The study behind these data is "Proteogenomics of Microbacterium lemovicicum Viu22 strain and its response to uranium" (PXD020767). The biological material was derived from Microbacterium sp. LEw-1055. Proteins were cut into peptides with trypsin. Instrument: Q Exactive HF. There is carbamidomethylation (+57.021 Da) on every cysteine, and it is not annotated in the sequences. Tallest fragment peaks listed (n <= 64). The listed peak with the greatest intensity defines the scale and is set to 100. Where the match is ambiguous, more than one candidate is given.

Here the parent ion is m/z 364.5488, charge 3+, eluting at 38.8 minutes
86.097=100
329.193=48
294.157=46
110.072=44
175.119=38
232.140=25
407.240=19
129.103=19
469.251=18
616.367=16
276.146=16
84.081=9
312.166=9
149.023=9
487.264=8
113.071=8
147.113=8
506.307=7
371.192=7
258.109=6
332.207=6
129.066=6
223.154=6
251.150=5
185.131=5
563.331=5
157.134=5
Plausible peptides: {"GVHIVVGTPGR": 0.99}
Calculated mass: 1090.6247 Da
Precursor mass error: -0.1 ppm
Matched intensity: 82%
Backbone bonds with an ion: 7 of 10
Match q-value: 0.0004
Assigned peaks:
- 175.119: y1
- 232.140: y2
- 329.193: y3
- 487.264: y5
- 294.157: b3
- 407.240: b4
- 506.307: b5
- 312.166: y3-NH3
- 469.251: y5-H2O
- 276.146: b3-H2O
- 129.103: a2
- 223.154: int HI-CO
- 251.150: int HI
- 86.097: immonium L/I
- 110.072: immonium H